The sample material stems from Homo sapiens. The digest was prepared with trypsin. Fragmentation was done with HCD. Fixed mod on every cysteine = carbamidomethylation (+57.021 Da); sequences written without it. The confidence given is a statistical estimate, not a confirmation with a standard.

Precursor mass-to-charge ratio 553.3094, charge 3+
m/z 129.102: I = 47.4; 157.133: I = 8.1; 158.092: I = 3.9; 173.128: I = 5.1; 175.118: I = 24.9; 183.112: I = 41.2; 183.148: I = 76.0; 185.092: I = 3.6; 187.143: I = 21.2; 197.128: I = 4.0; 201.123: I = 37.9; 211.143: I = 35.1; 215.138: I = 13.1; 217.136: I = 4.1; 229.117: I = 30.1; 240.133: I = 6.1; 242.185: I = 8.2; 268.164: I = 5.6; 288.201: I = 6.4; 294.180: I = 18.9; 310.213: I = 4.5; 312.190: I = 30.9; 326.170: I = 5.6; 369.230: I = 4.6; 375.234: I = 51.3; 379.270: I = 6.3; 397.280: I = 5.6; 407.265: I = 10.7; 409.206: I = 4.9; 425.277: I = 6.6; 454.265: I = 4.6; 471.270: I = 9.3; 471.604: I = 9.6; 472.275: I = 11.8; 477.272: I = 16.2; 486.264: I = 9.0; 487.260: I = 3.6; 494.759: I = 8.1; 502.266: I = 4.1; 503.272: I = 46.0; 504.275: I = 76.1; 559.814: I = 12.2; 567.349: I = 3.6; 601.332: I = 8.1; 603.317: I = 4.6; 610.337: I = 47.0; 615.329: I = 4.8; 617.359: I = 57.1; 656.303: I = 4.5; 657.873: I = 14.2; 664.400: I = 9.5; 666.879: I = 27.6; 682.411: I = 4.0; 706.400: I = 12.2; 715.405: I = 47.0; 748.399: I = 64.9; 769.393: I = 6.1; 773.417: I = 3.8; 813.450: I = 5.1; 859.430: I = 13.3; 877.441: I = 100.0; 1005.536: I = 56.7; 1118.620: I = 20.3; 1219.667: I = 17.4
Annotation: 175.12 -> y1, 288.20 -> y2, 375.23 -> y3, 504.28 -> y4, 617.36 -> y5, 748.40 -> y6, 877.44 -> y7, 1005.54 -> y8, 503.27 -> y8++, 1118.62 -> y9, 559.81 -> y9++, 1219.67 -> y10, 610.34 -> y10++, 666.88 -> y11++, 715.41 -> y12++, 477.27 -> y12+++, 229.12 -> b2, 326.17 -> b3, 158.09 -> y1-NH3, 486.26 -> y4-H2O, 859.43 -> y7-H2O, 494.76 -> y8-NH3++, 601.33 -> y10-H2O++, 657.87 -> y11-H2O++, 706.40 -> y12-H2O++, 201.12 -> a2, 183.15 -> int. PL-CO, 187.14 -> int. LT-CO, 197.13 -> int. LT-H2O, 211.14 -> int. PL, 215.14 -> int. LT, 242.19 -> int. LK, 294.18 -> int. PLT-H2O, 312.19 -> int. PLT, 425.28 -> int. PLTL, 472.28 -> int. TLKE, 502.27 -> int. LKEM, 682.41 -> int. PLTLKE
Assignment: IDPLTLKEMLESIR (firm, 99%)
Modifications: none | Elemental formula: C73H128N18O23S | Monoisotopic mass: 1656.9120 Da | Mass error: -3.4 ppm | Explained intensity: 82%